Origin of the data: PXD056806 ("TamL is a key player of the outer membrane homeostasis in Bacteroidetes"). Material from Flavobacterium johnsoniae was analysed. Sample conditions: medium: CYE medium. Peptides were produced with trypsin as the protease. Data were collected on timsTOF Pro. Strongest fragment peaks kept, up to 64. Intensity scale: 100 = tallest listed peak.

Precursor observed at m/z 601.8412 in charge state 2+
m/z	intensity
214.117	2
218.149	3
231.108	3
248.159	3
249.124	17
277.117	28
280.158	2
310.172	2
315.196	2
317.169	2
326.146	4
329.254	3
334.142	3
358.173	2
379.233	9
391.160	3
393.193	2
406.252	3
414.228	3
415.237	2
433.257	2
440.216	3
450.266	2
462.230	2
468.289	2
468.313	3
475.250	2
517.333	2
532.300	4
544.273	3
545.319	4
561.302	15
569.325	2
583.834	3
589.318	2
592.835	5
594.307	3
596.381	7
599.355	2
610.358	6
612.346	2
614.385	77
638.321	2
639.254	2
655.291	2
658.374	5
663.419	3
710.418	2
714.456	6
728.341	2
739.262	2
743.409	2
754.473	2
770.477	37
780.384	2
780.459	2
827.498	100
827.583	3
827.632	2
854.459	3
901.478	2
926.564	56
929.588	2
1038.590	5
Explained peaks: 218.149: y2 +AK, 517.333: y5 +LSV, 614.385: y6 +P, 770.477: y8 +GV, 827.498: y9 +G, 926.564: y10 +V, 277.117: b2 +FE, 358.173: b3-H2O, 249.124: a2, 592.835: precursor-H2O^2+, 214.117: int VGG
Suggested sequence: FEVGGVPLSVAK 99%
PTMs: none
Chemical formula: C56H91N13O16
Cleavages seen: 6 of 11
Protein's organism: Flavobacterium johnsoniae
Neutral mass: 1201.668 Da
Order taken from the database: F1-E2, G5-V6, L8-V10, A11-K12